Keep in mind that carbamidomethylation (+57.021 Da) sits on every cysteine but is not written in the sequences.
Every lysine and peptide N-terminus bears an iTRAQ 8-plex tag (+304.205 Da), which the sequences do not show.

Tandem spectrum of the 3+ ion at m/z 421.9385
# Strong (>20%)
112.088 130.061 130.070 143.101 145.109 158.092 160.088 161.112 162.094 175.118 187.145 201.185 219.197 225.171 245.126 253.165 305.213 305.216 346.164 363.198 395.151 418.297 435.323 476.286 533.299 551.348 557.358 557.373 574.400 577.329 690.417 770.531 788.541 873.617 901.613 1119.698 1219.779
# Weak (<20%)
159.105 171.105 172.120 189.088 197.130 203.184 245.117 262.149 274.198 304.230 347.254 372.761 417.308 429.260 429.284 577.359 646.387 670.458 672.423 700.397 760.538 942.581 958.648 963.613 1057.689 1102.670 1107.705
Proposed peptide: IRITLTSR
How sure: 0.99
Modified residues: only the fixed ones | Chemical formula: C48[13C]7H102N17[15N]O15 | Precursor error: -3.2 ppm | Matched intensity: 42% | Organism: Mus musculus | Measured neutral mass: 1262.794 Da | Order not fixed by the main ion series: none
Fragment ions: 112.09 imm R-NH3; 158.09 y1-NH3; 175.12 y1; 245.13 y2-NH3; 262.15 y2; 305.21 intact tag; 363.20 y3; 418.30 b1; 476.29 y4; 557.37 b2-NH3; 574.40 b2; 577.33 y5; 670.46 b3-NH3; 690.42 y6; 760.54 a4; 770.53 b4-H2O; 788.54 b4; 873.62 a5; 901.61 b5

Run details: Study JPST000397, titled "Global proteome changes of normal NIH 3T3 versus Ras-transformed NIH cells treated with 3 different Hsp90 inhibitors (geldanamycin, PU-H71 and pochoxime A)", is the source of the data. Taxon: Mus musculus. Experimental condition: material: cultured fibroblast cells; time: 24 h treatment; medium: DMEM with 10% fetal bovine serum; mixed in run: normal NIH-3T3 and Ras-transformed NIH-3T3 cells treated with vehicle (DMSO), geldanamycin, PU-H71 or pochoxime A. Proteins were cut into peptides with trypsin. The spectra were recorded on TripleTOF 5600.